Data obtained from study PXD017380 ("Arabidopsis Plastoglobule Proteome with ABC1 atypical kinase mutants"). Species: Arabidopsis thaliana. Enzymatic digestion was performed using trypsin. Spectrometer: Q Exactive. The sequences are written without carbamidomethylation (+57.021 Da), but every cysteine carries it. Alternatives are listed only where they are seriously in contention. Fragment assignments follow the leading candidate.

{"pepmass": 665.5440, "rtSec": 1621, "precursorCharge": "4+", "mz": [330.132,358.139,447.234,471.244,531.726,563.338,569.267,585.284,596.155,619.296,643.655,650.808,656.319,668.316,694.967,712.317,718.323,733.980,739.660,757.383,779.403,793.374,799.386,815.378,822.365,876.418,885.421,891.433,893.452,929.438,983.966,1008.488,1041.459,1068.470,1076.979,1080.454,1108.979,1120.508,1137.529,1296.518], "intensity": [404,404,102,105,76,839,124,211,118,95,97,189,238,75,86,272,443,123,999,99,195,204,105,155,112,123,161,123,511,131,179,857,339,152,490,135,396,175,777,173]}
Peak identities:
563.34	y4
779.40	y6 +DT
893.45	y7 +N
447.23	y7^2
1008.49	y8 +D
1137.53	y9 +E
569.27	y9^2
1108.98	y18^2
739.66	y18^3
330.13	b3 +AEE
876.42	y7-17
1120.51	y9-17
1076.98	y18-64^2
First choice: AEEIADDM[+15.9949]NKM[+15.9949]ELEDNDTPYRK (90%)
Formula: C108H171N29O45S2 | Calculated monoisotopic mass: 2658.1425 Da | Cleavages seen: 7 of 21 | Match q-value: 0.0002 | Observed mass: 2658.147 Da | Order not shown by the fragments: A1-E3, A5-L13, D17-T18, P19-K22